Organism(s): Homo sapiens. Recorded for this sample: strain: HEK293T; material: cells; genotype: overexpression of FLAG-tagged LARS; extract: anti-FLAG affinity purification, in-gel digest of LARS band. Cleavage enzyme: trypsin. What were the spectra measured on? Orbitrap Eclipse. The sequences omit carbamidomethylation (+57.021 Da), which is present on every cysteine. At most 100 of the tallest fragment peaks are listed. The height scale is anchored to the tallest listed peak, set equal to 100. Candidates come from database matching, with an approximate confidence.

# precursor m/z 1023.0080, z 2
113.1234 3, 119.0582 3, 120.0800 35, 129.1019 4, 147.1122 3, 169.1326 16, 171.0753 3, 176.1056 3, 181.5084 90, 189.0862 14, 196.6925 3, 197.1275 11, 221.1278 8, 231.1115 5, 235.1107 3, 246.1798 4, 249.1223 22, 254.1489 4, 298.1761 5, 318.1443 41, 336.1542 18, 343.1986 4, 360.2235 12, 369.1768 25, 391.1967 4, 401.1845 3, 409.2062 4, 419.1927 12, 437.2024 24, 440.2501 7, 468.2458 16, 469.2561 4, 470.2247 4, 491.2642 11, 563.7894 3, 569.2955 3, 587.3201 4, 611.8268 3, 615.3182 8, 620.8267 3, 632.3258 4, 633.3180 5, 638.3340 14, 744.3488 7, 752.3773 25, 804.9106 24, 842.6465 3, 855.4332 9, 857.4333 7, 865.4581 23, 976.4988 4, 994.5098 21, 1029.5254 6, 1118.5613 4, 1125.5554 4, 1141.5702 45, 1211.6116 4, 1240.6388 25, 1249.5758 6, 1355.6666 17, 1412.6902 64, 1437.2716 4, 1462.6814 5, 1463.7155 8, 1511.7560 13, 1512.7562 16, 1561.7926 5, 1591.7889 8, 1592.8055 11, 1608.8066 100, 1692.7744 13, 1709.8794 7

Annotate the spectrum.
147.11 = y1, 246.18 = y2, 360.22 = y3, 491.26 = y4, 638.33 = y5, 752.38 = y6, 865.46 = y7, 994.51 = y8, 1141.57 = y9, 1240.64 = y10, 620.83 = y10++, 1355.67 = y11, 1412.69 = y12, 1511.76 = y13, 1608.81 = y14, 804.91 = y14++, 1709.88 = y15, 855.43 = y15++, 189.09 = b2, 336.15 = b3, 437.20 = b4, 633.32 = b6, 129.10 = y1-H2O, 343.20 = y3-NH3, 976.50 = y8-H2O, 611.83 = y10-H2O++, 1591.79 = y14-NH3, 171.08 = b2-H2O, 318.14 = b3-H2O, 419.19 = b4-H2O, 615.32 = b6-H2O, 409.21 = a4, 169.13 = internal PV-CO, 197.13 = internal PV, 221.13 = internal FT-CO, 231.11 = internal FT-H2O, 249.12 = internal FT, 254.15 = internal PVG, 298.18 = internal TPV, 369.18 = internal PVGD, 468.25 = internal PVGDV, 120.08 = imm. F, 1512.76 = y13 isotope, 1592.81 = y14-NH3 isotope

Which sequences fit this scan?
TSFTPVGDVFELNFMNVK (confidence 99%)